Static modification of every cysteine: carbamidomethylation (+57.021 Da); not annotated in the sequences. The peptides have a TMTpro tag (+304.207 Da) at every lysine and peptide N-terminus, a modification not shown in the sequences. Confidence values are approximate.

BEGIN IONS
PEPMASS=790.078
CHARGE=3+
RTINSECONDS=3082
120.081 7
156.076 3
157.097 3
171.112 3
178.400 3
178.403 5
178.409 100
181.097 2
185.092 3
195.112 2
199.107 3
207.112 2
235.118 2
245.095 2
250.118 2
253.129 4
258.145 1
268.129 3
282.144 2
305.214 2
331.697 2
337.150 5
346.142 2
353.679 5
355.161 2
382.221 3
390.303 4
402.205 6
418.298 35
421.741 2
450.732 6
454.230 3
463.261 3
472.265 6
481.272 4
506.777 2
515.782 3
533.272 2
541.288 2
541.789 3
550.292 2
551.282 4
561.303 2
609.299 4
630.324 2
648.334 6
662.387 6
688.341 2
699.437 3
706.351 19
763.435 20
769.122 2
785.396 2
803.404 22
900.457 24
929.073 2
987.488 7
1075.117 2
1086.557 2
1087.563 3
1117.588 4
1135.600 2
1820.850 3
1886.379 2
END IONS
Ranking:
  IPM(+15.99)TPTSSFVSPPPPTASPH | very likely
Modifications: oxidation on M3
Theoretical neutral mass: 2367.2105 Da
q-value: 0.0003
Protein: Interferon regulatory factor 2-binding protein 2 (IRF2BP2, Q7Z5L9)
Position in protein: 389-408
Protein's organism: Homo sapiens
Neutral mass: 2367.212 Da
Cleavage: one end was not made by the enzyme
Marked peaks:
| m/z | ion |
|---|---|
| 156.076 | y1 +H |
| 253.129 | y2 +P |
| 609.299 | y6 |
| 706.351 | y7 +P |
| 353.679 | y7^2 |
| 803.404 | y8 +P |
| 402.205 | y8^2 |
| 900.457 | y9 +P |
| 450.732 | y9^2 |
| 987.488 | y10 +S |
| 1086.557 | y11 +V |
| 418.298 | b1 +I |
| 662.387 | b3 +PM(+15.99) |
| 763.435 | b4 +T |
| 1135.600 | b8 |
| 235.118 | y2-18 |
| 688.341 | y7-18 |
| 785.396 | y8-18 |
| 699.437 | b4-64 |
| 1117.588 | b8-18 |
| 390.303 | a1 |
| 157.097 | int. SP-28 |
| 171.112 | int. TP-28 |
| 181.097 | int. TP-18 |
| 185.092 | int. SP |
| 195.112 | int. PP |
| 199.107 | int. TP |
| 245.095 | int. PM(+15.99) |
| 282.144 | int. SPP |
| 346.142 | int. PM(+15.99)T |
| 454.230 | int. PPTAS |
| 551.282 | int. PPPTAS |
| 561.303 | int. PPPPTA |
| 120.081 | Imm-F |
| 305.214 | whole tag |

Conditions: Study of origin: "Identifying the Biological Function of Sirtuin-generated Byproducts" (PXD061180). Derived from Homo sapiens. Recorded for this sample: strain: HCT116; material: cell lysate; extract: soluble fraction after 48-58 °C heat gradient; multiplexed treatments: water control, O-acetyl-ADP-ribose, ADP-ribose, nicotinamide, NAD, AMP (1 mM each). Peptides were produced with trypsin as the protease. Which instrument and fragmentation? Orbitrap Fusion Lumos and HCD.